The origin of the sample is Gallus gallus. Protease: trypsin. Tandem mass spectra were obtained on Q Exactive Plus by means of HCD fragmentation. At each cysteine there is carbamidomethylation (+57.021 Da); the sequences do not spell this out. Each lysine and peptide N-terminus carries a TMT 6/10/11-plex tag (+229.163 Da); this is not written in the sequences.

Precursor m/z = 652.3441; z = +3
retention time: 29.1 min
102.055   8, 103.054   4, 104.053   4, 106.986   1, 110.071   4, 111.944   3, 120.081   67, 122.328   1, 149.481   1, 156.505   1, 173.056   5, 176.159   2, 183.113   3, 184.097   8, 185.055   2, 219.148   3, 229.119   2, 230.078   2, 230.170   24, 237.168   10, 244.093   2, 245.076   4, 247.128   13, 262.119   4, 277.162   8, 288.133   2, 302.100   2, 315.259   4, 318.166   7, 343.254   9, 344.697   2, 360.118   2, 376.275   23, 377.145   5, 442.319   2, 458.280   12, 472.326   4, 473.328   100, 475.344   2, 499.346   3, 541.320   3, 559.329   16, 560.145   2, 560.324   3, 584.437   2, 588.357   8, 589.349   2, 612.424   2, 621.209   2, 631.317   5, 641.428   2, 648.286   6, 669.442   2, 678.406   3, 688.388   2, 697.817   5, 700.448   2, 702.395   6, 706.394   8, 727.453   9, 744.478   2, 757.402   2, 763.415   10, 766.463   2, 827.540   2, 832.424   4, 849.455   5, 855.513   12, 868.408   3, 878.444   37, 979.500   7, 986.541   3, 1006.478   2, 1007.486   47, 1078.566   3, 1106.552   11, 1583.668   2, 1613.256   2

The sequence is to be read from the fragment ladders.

Charge 3+ and m/z 652.3441 put the neutral mass of the precursor at 1954.010 Da.

Here is the y series, read from the C-terminus and starting from water plus a proton (19.018):
y1 376.275: +357.257 = K(+229.16)
y2 473.328: +97.053 = P
y3 588.357: +115.029 = D
y4 702.395: +114.038 = N
y5 849.455: +147.060 = F
From the end of the y ladder to the whole peptide (MH+): 1105.56 = a gap, left open

Stepping through the b ions from the N-terminus, beginning from a proton (1.007):
b1 343.254: +342.247 = L/I with the terminal +229.16
b2 458.280: +115.026 = tentatively D
b3 559.329: +101.049 = T
b4 706.394: +147.065 = F
b5 763.415: +57.021 = G
b6 878.444: +115.029 = D
b7 1007.486: +129.042 = E
b8 1106.552: +99.066 = V

What the steps support is L(115.026 Da)TFGDEVFNDPK; they leave the rest open. I and L are not distinguished.

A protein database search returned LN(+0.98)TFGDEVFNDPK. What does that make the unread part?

N(+0.98) accounts for the 115.026 gap (calc. 115.027).
Total: 1954.009 Da calculated, 1954.010 Da from the precursor.

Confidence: very high
Fragment assignments: 376.275 = y1, 473.328 = y2, 237.168 = y2^2, 588.357 = y3, 702.395 = y4, 849.455 = y5, 343.254 = b1, 458.280 = b2, 559.329 = b3, 706.394 = b4, 763.415 = b5, 878.444 = b6, 1007.486 = b7, 1106.552 = b8, 541.320 = b3-H2O, 688.388 = b4-H2O, 315.259 = a1, 1078.566 = a8, 173.056 = internal GD, 229.119 = internal EV, 230.078 = internal ND, 245.076 = internal DE, 262.119 = internal FN, 302.100 = internal GDE, 377.145 = internal FND, 102.055 = immonium E, 120.081 = immonium F, 230.170 = intact tag